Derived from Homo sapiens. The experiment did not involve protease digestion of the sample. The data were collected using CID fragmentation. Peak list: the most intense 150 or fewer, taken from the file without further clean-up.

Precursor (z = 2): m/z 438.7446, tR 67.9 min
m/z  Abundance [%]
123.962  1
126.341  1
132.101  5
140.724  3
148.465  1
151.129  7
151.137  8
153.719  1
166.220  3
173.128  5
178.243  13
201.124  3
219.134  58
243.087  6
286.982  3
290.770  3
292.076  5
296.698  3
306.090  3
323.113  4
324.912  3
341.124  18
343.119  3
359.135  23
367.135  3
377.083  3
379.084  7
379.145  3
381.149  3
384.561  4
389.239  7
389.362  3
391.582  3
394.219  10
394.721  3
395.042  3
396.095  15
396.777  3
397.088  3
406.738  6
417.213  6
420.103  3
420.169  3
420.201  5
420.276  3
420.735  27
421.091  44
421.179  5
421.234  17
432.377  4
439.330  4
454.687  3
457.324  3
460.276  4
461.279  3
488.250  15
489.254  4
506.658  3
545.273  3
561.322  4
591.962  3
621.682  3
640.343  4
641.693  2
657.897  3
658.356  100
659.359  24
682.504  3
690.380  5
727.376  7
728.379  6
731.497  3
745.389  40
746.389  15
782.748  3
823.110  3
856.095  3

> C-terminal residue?
L/I, that is, leucine or isoleucine.

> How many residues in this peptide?
Peptide length = 9 residues.

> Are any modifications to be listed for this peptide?
No modifications to list.

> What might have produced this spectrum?
APFTAGLSL (confidence 0.99)

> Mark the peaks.
132.101,y1
201.124,y2-18
219.134,y2
389.239,y4
417.213,b4
460.276,y5
461.279,y5 isotope
488.250,b5
489.254,b5 isotope
545.273,b6
561.322,y6
640.343,b7-18
658.356,b7
659.359,b7 isotope
690.380,y7-18
727.376,b8-18
728.379,b8-18 isotope
745.389,b8
746.389,b8 isotope

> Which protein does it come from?
Apolipoprotein L4 (APOL4, Q9BPW4), residues 161 to 169.

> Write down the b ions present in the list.
b4, b5, b6, b7 and b8.

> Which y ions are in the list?
y1, y2, y4, y5 and y6.